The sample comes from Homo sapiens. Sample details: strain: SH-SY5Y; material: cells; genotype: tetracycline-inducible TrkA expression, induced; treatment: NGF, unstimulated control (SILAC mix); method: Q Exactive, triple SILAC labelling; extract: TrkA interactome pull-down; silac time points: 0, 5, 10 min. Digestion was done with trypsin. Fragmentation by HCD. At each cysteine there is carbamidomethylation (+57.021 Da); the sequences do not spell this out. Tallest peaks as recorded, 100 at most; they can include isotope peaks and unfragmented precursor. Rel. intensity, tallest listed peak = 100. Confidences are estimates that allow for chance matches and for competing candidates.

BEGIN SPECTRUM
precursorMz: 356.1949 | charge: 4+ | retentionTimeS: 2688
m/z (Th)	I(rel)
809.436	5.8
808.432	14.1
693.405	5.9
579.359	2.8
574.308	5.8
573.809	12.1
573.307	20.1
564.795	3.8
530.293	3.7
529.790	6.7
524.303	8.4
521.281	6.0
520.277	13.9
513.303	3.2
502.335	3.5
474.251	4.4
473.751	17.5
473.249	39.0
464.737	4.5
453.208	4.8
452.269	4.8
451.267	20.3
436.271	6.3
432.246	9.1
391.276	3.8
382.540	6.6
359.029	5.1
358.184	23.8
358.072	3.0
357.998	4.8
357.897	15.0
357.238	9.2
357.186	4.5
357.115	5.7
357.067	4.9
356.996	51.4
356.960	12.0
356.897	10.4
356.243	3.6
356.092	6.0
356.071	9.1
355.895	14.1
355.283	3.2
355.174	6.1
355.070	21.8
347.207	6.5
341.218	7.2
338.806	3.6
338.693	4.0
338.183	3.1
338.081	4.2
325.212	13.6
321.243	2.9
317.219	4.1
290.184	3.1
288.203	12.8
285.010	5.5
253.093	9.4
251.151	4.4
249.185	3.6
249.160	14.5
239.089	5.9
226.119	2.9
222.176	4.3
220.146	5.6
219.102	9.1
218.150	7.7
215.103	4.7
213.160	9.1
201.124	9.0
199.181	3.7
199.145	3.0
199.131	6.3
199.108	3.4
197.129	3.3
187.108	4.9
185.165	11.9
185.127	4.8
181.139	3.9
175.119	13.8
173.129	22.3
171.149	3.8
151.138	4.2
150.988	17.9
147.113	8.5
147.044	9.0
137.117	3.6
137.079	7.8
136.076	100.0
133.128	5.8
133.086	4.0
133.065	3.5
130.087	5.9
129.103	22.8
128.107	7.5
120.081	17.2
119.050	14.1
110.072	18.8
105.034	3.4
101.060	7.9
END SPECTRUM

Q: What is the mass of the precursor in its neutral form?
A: 1420.750 Da [(m/z − 1.00728) × 4].

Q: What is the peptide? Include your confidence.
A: YLSLHDNKYIR - 0.99

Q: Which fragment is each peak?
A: 136.08 Imm-Y | 473.25 y7^2+ | 451.27 y3 | 573.31 y9^2+ | 110.07 Imm-H | 473.75 y7^2+ iso1 | 249.16 a2 | 808.43 y6 | 175.12 y1 | 288.20 y2 | 573.81 y9^2+ iso1 | 137.08 Imm-Y iso1 | 529.79 y8^2+ | 382.54 y9^3+ | 347.21 y5^2+ | 693.41 y5 | 809.44 y6 iso1 | 574.31 y9^2+ iso2 | 452.27 y3 iso1 | 453.21 int(SLHD) | 464.74 y7-NH3^2+ | 474.25 y7^2+ iso2 | 338.69 y5-NH3^2+ | 564.80 y9-NH3^2+ | 530.29 y8^2+ iso1 | 290.18 y4^2+ | 338.18 int(SLH) | 579.36 y4

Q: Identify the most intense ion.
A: m/z 136.076 = Imm-Y; the immonium ion of tyrosine.

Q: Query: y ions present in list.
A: y1, y2, y3, y4, y5, y6, y7, y8 and y9.

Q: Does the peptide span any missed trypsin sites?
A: Missed sites: 1, after K8.

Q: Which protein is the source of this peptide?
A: WD repeat-containing protein 82 (WDR82, Q6UXN9), residues 91 to 101.